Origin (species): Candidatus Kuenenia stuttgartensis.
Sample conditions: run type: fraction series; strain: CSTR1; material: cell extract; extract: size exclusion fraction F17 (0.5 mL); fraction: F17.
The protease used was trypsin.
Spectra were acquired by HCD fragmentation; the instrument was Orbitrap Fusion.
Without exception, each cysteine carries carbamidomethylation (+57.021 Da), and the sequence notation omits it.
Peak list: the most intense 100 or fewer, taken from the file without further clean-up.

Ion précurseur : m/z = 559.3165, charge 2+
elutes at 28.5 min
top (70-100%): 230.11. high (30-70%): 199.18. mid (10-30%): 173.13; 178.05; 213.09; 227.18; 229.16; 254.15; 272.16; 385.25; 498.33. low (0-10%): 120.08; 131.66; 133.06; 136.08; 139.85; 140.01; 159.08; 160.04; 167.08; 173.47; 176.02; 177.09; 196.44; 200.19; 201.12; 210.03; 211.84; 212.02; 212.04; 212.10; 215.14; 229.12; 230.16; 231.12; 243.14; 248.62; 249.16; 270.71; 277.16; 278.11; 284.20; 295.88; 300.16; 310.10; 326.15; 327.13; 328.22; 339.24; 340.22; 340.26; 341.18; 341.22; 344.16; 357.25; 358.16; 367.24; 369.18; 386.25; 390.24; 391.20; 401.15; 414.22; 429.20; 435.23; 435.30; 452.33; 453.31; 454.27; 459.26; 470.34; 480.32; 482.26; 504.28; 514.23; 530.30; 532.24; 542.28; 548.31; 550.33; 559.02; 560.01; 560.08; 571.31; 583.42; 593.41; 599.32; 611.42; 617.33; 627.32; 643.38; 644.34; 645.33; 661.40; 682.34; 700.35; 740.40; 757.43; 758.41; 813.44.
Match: IIGTLIYNPN (almost certain)
Elemental formula: C52H84N12O15; Precursor error: +0.5 ppm; Matched intensity: 60%; Backbone bonds with an ion: 8 of 9; Protein match: Threonine synthase (thrC, Q1PUL7); Position in protein: 173-182; Organism: Kuenenia stuttgartiensis; Neutral mass: 1116.618 Da; Specificity: one end was not made by the enzyme; Residues the ladder does not order: none
Fragment ions: 133.06 = y1+; 230.11 = y2+; 344.16 = y3+; 227.18 = b2+; 284.20 = b3+; 385.25 = b4+; 498.33 = b5+; 611.42 = b6+; 212.10 = y2-H2O+; 213.09 = y2-NH3+; 326.15 = y3-H2O+; 327.13 = y3-NH3+; 367.24 = b4-H2O+; 480.32 = b5-H2O+; 593.41 = b6-H2O+; 199.18 = a2+; 357.25 = a4+; 470.34 = a5+; 583.42 = a6+; 159.08 = int. GT; 215.14 = int. TL; 249.16 = int. IY-CO; 254.15 = int. IGT-H2O; 272.16 = int. IGT; 277.16 = int. IY; 278.11 = int. YN; 328.22 = int. TLI; 390.24 = int. LIY; 391.20 = int. IYN; 504.28 = int. LIYN; 136.08 = imm. Y; 200.19 = a2+ M+1; 231.12 = y2+ M+1; 386.25 = b4+ M+1